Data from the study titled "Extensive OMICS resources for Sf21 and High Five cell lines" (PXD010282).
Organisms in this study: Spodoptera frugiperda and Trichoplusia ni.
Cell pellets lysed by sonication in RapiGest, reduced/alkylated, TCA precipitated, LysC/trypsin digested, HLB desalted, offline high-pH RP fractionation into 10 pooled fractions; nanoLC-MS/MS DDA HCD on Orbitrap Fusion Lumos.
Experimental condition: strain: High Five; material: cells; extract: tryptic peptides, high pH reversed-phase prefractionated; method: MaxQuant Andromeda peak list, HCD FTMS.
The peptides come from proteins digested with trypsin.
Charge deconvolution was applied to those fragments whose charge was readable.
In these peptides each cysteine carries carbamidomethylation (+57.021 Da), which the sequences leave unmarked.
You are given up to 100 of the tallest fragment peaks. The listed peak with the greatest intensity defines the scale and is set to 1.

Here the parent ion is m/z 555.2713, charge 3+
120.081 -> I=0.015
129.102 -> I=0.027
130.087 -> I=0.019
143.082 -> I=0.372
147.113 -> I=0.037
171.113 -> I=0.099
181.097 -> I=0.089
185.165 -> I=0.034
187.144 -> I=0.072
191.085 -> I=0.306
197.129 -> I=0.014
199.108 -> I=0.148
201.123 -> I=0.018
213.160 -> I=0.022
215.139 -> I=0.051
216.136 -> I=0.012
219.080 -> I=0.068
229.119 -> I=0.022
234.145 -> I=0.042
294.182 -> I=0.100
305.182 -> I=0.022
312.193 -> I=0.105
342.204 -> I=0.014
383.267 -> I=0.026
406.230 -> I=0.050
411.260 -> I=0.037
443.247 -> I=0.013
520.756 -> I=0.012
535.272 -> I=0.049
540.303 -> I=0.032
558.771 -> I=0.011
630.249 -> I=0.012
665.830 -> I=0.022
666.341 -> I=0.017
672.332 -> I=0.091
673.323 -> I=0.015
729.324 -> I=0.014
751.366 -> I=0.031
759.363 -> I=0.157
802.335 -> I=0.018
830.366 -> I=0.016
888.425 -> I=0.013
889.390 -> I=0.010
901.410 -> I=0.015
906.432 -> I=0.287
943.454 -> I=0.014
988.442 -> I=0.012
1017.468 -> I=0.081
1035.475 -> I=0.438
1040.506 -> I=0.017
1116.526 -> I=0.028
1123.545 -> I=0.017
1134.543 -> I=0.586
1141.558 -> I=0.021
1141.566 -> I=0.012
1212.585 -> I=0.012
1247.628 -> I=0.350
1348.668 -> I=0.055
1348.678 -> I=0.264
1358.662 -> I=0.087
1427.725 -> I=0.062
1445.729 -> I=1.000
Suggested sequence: SMPTIVEFSHETASK
Estimated confidence: 0.99
Other possibilities: none found
Modifications: none
Elemental formula: C72H114N18O25S
Calculated mass: 1662.7923 Da
Precursor mass error: -0.2 ppm
Matched intensity: 86%
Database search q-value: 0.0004
Neutral mass: 1662.792 Da
Order not shown by the fragments: S1-M2
Fragment annotation: imm. F 120.08, y1-H2O+ 129.10, y1-NH3+ 130.09, y1+ 147.11, internal PT-CO 171.11, internal PT-H2O 181.10, internal IV-CO 185.17, internal TI-CO 187.14, a2+ 191.09, internal TI-H2O 197.13, internal PT 199.11, internal VE-CO 201.12, internal IV 213.16, internal TI 215.14, y2-H2O+ 216.14, b2+ 219.08, internal VE 229.12, y2+ 234.15, internal PTI-H2O 294.18, y3+ 305.18, internal PTI 312.19, internal IVE 342.20, y4+ 406.23, internal PTIV 411.26, internal TIVE 443.25, y5+ 535.27, internal PTIVE 540.30, y10-H2O++ 558.77, y12-H2O++ 665.83, y6+ 672.33, y7+ 759.36, y8-H2O+ 888.43, y8+ 906.43, y9-H2O+ 1017.47, y9+ 1035.48, y10-H2O+ 1116.53, y10+ 1134.54, y11+ 1247.63, y12+ 1348.68, y13-H2O+ 1427.73, y13+ 1445.73